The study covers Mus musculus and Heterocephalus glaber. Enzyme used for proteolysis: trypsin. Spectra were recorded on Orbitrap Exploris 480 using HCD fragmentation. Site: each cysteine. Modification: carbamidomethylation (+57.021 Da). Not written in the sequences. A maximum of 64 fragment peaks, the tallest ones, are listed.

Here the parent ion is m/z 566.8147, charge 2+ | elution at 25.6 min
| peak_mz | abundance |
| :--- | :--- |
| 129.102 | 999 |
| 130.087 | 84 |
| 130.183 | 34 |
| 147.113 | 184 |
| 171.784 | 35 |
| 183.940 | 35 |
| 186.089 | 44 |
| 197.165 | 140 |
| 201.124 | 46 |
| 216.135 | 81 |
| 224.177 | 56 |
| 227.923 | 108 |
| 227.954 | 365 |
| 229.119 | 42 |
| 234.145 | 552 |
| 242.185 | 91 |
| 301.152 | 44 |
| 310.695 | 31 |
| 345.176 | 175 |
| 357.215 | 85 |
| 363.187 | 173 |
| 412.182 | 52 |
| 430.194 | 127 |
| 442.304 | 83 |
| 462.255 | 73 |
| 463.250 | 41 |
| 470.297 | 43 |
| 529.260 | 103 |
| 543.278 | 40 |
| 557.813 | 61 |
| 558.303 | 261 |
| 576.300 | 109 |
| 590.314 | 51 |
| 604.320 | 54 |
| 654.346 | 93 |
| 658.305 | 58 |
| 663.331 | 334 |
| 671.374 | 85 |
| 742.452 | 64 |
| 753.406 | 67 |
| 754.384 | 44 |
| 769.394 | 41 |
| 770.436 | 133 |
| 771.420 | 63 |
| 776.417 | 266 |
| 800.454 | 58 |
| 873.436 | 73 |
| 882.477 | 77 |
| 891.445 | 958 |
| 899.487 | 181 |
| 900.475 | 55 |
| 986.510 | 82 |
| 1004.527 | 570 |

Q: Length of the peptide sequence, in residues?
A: The peptide has 10 residues.

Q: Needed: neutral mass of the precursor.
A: Using (m/z − 1.00728) × 2, the mass is 1131.615 Da.

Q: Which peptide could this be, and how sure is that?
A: KLDLSNVQ[Deamidated]SK (confidence 0.99)

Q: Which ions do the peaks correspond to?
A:
147.113,y1
234.145,y2
363.187,y3
462.255,y4
576.300,y5
663.331,y6
776.417,y7
891.445,y8
1004.527,y9
242.185,b2
357.215,b3
470.297,b4
671.374,b6
770.436,b7
899.487,b8
986.510,b9
129.102,y1-18
130.087,y1-17
216.135,y2-18
345.176,y3-18
873.436,y8-18
224.177,b2-18
654.346,b6-17
753.406,b7-17
442.304,a4
742.452,a7
557.813,p-18(2+)
558.303,p-17(2+)
201.124,int. LS
229.119,int. LD
301.152,int. SNV
430.194,int. DLSN

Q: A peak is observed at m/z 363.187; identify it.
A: m/z 363.187, ion y3, the last 3 residues (QSK), charge 1+.